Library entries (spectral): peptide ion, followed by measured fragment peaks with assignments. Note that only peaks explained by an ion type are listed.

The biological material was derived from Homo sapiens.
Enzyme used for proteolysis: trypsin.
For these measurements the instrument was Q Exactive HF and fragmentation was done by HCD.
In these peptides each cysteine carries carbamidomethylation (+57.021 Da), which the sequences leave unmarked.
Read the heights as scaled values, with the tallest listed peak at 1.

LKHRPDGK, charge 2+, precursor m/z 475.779
70.066 0.082 Imm-P
84.081 0.282 Imm-K-NH3
86.097 0.088 Imm-L/I
110.072 0.213 Imm-H
129.102 1.000 y1-H2O
130.087 0.077 y1-NH3
147.113 0.177 y1
186.124 0.027 y2-H2O
204.134 0.125 y2
242.186 0.084 b2
355.191 0.136 y6²⁺
361.230 0.027 b3-H2O
410.727 0.049 y7-NH3²⁺
416.212 0.027 y4
419.238 0.128 y7²⁺
506.246 0.037 int(HRPD)
572.311 0.063 y5
691.358 0.033 y6-H2O
692.340 0.136 y6-NH3
709.375 0.341 y6
747.425 0.067 b6
Conf.: confident, 99%

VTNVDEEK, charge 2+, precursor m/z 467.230
72.081 1.000 Imm-V
74.061 0.119 Imm-T
84.045 0.105 Imm-E-H2O
84.081 0.322 Imm-K-NH3
87.056 0.073 Imm-N
102.055 0.056 Imm-E
129.102 0.371 y1-H2O
130.086 0.098 y1-NH3
147.113 0.214 y1
173.129 0.314 a2
201.124 0.182 b2
258.145 0.073 y2-H2O
276.156 0.061 y2
297.154 0.040 b3-H2O
387.194 0.094 y3-H2O
405.199 0.043 y3
520.221 0.158 y4
619.290 0.091 y5
716.310 0.069 y6-NH3
733.338 0.346 y6
834.379 0.234 y7
Conf.: confident, 99%